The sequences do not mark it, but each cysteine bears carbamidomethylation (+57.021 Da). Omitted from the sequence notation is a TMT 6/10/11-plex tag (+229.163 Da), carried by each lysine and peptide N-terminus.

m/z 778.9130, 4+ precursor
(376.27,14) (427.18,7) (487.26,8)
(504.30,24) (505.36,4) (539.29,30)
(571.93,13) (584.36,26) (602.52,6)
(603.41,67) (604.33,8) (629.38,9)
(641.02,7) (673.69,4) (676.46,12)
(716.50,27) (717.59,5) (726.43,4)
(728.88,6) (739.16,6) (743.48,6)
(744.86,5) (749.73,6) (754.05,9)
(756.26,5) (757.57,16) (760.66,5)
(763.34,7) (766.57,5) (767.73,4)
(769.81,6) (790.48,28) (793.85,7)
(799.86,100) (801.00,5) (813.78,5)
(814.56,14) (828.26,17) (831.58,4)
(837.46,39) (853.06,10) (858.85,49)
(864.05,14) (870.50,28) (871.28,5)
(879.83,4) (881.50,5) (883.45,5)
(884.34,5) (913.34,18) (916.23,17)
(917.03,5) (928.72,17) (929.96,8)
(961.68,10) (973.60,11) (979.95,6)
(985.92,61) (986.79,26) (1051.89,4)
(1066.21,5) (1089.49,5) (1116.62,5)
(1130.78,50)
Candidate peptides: {"HGDGVKDIAFEVEDCEHIVQK": "firm"}
Mods: only the fixed ones; Mass error: -1.2 ppm; Bonds covered: 14 of 20; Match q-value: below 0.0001; From protein: 4-hydroxyphenylpyruvate dioxygenase (Hpd, P32755); Measured neutral mass: 3111.623 Da
What each peak is:
| m/z | ion |
|---|---|
| 376.27 | y1 |
| 487.26 | y2-NH3 |
| 504.30 | y2 |
| 505.36 | y2 isotope |
| 539.29 | b3 |
| 571.93 | y7++ |
| 584.36 | b7++ |
| 603.41 | y3 |
| 604.33 | y3 isotope |
| 629.38 | y8++ |
| 641.02 | b8++ |
| 676.46 | b9++ |
| 716.50 | y4 |
| 717.59 | y4 isotope |
| 743.48 | y10++ |
| 754.05 | b16+++ |
| 799.86 | b17+++ |
| 814.56 | b11++ |
| 837.46 | b18+++ |
| 858.85 | y18+++ |
| 864.05 | b12++ |
| 870.50 | b19+++ |
| 881.50 | y12++ |
| 913.34 | b20+++ |
| 928.72 | b13++ |
| 973.60 | y14++ |
| 985.92 | b14++ |
| 1066.21 | b15++ |
| 1130.78 | b16++ |

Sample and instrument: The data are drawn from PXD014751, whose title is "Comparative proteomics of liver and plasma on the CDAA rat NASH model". The biological source of the sample is Rattus norvegicus. Liver homogenised, or plasma depleted of six abundant proteins; SDS denaturation, TCEP/iodoacetamide, acetone precipitation, trypsin/LysC digest, TMT labelling, high-pH reversed-phase fractionation into 8 fractions; nanoLC C18 75 cm, Orbitrap Fusion Lumos SPS-MS3. Proteolysis was carried out with trypsin. The measurements used Orbitrap Fusion Lumos as the mass spectrometer and CID for fragmentation. Fragment masses are of low resolution, good to about 0.5 m/z.